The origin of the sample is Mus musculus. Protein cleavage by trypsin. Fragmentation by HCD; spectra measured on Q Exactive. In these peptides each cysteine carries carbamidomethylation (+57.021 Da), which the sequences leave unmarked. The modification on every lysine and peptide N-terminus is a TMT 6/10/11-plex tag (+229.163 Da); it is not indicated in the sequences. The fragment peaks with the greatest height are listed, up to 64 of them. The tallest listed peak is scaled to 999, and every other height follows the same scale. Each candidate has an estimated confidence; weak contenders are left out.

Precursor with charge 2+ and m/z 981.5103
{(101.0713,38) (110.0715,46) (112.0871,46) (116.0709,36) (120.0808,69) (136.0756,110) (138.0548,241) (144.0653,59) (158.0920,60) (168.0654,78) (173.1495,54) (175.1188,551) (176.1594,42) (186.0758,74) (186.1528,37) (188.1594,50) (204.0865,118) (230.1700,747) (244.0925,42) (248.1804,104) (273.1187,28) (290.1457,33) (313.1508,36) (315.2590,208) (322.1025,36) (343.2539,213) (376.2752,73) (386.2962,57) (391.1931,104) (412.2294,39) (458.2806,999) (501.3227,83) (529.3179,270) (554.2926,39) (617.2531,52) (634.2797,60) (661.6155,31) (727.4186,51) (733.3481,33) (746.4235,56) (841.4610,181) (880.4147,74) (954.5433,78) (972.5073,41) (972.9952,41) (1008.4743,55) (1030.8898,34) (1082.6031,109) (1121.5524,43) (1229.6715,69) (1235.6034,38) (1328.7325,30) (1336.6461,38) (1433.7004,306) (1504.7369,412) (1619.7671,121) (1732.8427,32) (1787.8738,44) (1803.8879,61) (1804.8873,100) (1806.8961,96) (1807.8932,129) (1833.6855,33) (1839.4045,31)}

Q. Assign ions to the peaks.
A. y1 +R (175.1188), y2 +D (290.1457), y3 +T (391.1931), y5 +NE (634.2797), y6 +V (733.3481), y7 +F (880.4147), y8 +Q (1008.4743), y9 +L (1121.5524), y10 +N (1235.6034), y11 +T (1336.6461), y12 +P (1433.7004), y13 +A (1504.7369), y14 +D (1619.7671), b1 +L (343.2539), b2 +D (458.2806), b3 +A (529.3179), b5 +PT (727.4186), b6 +N (841.4610), b7 +L (954.5433), b8 +Q (1082.6031), b9 +F (1229.6715), b10 +V (1328.7325), y1-NH3 (158.0920), y2-NH3 (273.1187), y5-NH3 (617.2531), a1 (315.2590), a3 (501.3227), parent-H2O(2+) (972.5073), parent-NH3(2+) (972.9952), int(NE) (244.0925), int(PTN) (313.1508), int(PTNLQ) (554.2926), Imm-Q (101.0713), Imm-R-NH3 (112.0871), Imm-F (120.0808), intact tag (230.1700)

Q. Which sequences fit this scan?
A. LDAPTNLQFVNETDR [99%]